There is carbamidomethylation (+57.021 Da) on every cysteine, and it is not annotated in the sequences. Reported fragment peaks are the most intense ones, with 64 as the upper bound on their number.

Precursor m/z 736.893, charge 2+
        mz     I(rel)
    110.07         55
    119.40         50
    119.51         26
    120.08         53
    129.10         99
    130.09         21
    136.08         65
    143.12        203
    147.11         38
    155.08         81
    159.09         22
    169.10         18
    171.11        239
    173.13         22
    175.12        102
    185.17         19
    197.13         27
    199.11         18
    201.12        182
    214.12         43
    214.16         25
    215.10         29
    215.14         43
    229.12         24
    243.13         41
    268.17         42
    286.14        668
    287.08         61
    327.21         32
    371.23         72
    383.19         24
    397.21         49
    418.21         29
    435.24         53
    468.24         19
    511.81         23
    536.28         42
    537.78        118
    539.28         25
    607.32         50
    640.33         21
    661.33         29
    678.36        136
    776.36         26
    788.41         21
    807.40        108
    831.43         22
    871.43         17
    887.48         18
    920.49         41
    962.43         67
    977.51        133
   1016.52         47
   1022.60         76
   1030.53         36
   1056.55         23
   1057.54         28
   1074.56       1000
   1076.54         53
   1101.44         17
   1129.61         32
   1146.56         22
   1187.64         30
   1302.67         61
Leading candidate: AVDIPGLEAATPYR (high, 99%)
Modifications: none
Formula: C66H105N17O21
Calculated mass: 1471.7671 Da
Intensity explained: 76%
Cleavages seen: 11 of 13
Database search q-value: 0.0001
Protein: Tenascin (TNC, P24821)
Location: 1401-1414
Organism: Homo sapiens
Measured neutral mass: 1471.771 Da
Ion assignments: immonium Y at 136.08, a2 at 143.12, PG internal at 155.08, b2 at 171.11, y1 at 175.12, TP internal at 199.11, DI-CO internal at 201.12, VD internal at 215.10, LE-CO internal at 215.14, DI internal at 229.12, LE internal at 243.13, IPG internal at 268.17, b3 at 286.14, DIPG internal at 383.19, PGLE internal at 397.21, y3-NH3 at 418.21, y3 at 435.24, PGLEA internal at 468.24, y4 at 536.28, y10++ at 537.78, PGLEAA internal at 539.28, y5 at 607.32, y6-NH3 at 661.33, y6 at 678.36, y7 at 807.40, y8 at 920.49, y9 at 977.51, y10-H2O at 1056.55, y10-NH3 at 1057.54, y10 at 1074.56, y11 at 1187.64, y12 at 1302.67

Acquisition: Organism: Homo sapiens. Recorded for this sample: material: integrin adhesion complexes from keratinocytes; time: 72 h culture; extract: DTBP-crosslinked integrin adhesion complex isolation, in-gel trypsin digestion. Proteins were digested with trypsin. What were the spectra measured on? Q Exactive HF.